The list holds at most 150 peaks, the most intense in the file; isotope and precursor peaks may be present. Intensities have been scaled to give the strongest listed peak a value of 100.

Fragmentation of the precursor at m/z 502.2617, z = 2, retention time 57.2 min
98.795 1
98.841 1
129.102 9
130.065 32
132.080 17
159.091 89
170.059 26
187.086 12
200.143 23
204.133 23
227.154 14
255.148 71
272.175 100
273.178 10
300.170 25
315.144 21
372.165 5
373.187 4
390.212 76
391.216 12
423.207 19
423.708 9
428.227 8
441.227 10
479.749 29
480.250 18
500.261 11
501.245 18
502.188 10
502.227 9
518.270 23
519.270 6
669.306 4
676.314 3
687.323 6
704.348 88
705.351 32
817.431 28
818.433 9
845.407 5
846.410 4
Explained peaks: [(272.175, "a_2"), (159.091, "imm W"), (704.348, "y_5"), (390.212, "y_3"), (705.351, "y_5 13C"), (817.431, "y_6"), (300.170, "b_2"), (204.133, "y_2"), (518.270, "y_4"), (315.144, "int(WQ)"), (391.216, "y_3 13C"), (500.261, "y_4-H2O"), (273.178, "a_2 13C"), (818.433, "y_6 13C"), (129.102, "y_1-H2O"), (428.227, "int(LWQ)"), (687.323, "y_5-NH3"), (519.270, "y_4 13C"), (372.165, "int(QWG)"), (373.187, "y_3-NH3")]
Candidate: WLWQWGK
Confidence in the match: 99%
Elemental formula: C52H66N12O9
Precursor error: +1.3 ppm
Matched intensity: 63%
Backbone bonds with an ion: 5 of 6
Precursor neutral mass: 1002.509 Da
Order not shown by the fragments: G6-K7

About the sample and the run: Sample source (organism): Mycolicibacterium smegmatis. Recorded for this sample: material: cells; genotype: ApeB-FLAG; treatment: anhydrotetracycline induction; dose: 10 ng/mL anhydrotetracycline; time: stationary phase (24 h); medium: Middlebrook 7H9 with 0.2% glycerol and 0.05% Tween 80; extract: anti-FLAG immunoprecipitation eluate. The proteins had been digested by trypsin. Acquisition: HCD on Orbitrap Fusion Lumos.